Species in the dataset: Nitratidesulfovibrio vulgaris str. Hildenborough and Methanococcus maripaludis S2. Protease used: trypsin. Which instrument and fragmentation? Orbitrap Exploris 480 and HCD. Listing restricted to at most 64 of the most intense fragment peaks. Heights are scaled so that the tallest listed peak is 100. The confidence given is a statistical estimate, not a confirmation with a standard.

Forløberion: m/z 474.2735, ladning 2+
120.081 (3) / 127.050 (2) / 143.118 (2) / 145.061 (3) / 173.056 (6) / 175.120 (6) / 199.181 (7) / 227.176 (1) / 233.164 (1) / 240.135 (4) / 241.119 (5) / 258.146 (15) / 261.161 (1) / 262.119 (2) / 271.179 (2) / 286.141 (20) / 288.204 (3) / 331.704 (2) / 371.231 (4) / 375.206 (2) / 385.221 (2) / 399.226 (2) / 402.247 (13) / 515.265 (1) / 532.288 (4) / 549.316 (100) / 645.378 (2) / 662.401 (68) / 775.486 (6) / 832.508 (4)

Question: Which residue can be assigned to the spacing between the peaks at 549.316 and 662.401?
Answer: Observed 113.085, residue mass 113.084, matched to leucine or isoleucine (L/I).

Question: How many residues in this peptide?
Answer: Number of residues: 8.

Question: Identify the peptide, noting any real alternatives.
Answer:
1. N(+0.98)GLIFNLR [0.99]

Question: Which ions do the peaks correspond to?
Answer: F immonium (120.081); a2 (145.061); b2 (173.056); y1 (175.120); internal LI-CO (199.181); internal LI (227.176); internal IF-CO (233.164); a3 (258.146); internal IF (261.161); internal FN (262.119); y2-NH3 (271.179); b3 (286.141); y2 (288.204); y5 2+ (331.704); a4 (371.231); internal IFN (375.206); y3-NH3 (385.221); b4 (399.226); y3 (402.247); y4-NH3 (532.288); y4 (549.316); y5-NH3 (645.378); y5 (662.401); y6 (775.486); y7 (832.508)

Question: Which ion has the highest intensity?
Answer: Ion: y4. m/z: 549.316. Corresponds to the last 4 residues (FNLR), charge 1+.